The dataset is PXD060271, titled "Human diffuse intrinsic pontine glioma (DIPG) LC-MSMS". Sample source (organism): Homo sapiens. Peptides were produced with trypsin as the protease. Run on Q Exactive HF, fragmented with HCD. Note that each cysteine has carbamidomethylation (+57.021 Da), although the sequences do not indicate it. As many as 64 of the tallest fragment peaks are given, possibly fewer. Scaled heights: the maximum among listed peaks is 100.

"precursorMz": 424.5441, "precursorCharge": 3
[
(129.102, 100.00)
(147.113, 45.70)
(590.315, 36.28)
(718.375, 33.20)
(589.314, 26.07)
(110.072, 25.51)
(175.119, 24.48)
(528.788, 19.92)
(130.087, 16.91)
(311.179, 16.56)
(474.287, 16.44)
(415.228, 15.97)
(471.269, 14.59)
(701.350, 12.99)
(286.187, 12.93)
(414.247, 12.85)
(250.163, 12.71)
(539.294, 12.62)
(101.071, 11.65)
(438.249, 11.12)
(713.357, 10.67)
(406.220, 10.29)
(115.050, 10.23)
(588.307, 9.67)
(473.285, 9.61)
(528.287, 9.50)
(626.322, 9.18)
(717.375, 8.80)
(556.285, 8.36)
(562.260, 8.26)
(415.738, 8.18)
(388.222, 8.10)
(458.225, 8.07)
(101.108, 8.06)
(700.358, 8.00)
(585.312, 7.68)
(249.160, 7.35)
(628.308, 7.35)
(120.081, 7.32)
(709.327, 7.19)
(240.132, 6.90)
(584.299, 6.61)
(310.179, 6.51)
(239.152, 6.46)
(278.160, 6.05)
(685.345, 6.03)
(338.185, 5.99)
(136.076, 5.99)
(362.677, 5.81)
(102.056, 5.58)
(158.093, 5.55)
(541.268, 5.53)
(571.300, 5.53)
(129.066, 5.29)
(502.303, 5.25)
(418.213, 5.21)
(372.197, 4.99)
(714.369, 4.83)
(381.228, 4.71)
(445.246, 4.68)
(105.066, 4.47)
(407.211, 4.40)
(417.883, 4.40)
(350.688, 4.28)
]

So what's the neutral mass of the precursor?
1270.610 Da [(m/z − 1.00728) × 3].

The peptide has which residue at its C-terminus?
K = lysine.

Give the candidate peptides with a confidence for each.
* KDDVTSSTGPHK [0.99]

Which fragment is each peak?
- a1, 101.108
- H immonium, 110.072
- y1-H2O, 129.102
- y1-NH3, 130.087
- y1, 147.113
- y3, 381.228
- y4, 438.249
- b4, 458.225
- y5, 539.294
- b5-H2O, 541.268
- y6, 626.322
- y7, 713.357